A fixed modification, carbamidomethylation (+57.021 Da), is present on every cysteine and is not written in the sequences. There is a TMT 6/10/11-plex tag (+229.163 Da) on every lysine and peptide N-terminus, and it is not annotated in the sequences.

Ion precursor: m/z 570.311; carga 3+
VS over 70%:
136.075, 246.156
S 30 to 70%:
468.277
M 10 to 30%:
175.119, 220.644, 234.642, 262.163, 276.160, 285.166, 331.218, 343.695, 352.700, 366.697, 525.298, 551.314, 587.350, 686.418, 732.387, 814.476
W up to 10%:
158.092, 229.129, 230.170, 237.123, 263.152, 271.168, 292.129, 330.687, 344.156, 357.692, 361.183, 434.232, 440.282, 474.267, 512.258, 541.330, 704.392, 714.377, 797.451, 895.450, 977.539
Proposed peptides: {"THTYYQVLIDAR": "high"}
Chemical formula: C75[13C]4H122N19[15N]O22
Intensity explained: 82%
Bonds covered: 11 of 11
Annotated peaks: 246.156 y2; 136.075 imm(Y); 468.277 b2; 276.160 b3-H2O 2+; 285.166 b3 2+; 587.350 y5; 686.418 y6; 175.119 y1; 551.314 b3-H2O; 732.387 b4; 234.642 b2 2+; 331.218 b1; 366.697 b4 2+; 814.476 y7; 357.692 b4-H2O 2+; 474.267 y4; 292.129 internal YQ; 895.450 b5; 361.183 y3; 977.539 y8; 229.129 y2-NH3; 230.170 cleaved tag; 797.451 y7-NH3; 158.092 y1-NH3; 440.282 a2; 344.156 y3-NH3; 512.258 b6 2+; 704.392 a4; 714.377 b4-H2O; 541.330 a3

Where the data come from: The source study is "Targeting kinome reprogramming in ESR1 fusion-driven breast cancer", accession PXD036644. The study covers Homo sapiens and Mus musculus. Experimental condition: material: patient-derived xenograft tumor; clinical group: ER-positive breast cancer; fraction: 05. The digesting enzyme was trypsin. Recorded with HCD fragmentation (instrument: LTQ Orbitrap).